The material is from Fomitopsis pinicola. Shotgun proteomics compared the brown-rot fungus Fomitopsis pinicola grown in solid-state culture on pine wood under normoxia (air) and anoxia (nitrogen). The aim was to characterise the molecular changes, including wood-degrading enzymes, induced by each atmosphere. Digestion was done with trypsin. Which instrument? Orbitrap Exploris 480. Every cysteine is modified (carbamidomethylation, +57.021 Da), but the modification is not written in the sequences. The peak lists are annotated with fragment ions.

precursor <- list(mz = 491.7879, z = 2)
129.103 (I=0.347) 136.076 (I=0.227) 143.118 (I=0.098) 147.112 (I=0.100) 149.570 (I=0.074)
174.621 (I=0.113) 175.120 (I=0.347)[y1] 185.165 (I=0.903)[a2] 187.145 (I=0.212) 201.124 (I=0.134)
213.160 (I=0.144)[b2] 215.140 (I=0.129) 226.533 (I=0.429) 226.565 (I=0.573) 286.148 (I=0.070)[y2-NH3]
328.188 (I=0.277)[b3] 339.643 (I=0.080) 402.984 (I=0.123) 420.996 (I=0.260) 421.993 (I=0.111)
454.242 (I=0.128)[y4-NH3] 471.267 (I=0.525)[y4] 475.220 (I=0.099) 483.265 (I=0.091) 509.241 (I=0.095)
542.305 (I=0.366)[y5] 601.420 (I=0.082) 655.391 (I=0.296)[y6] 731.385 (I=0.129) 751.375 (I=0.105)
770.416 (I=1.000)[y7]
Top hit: LVDLAPAQR
Confidence in the match: near certain
PTMs: none
Molecular formula: C43H75N13O13
Theoretical neutral mass: 981.5607 Da
Precursor mass error: +0.5 ppm
Bonds covered: 5 of 8
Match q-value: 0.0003
Precursor neutral mass: 981.561 Da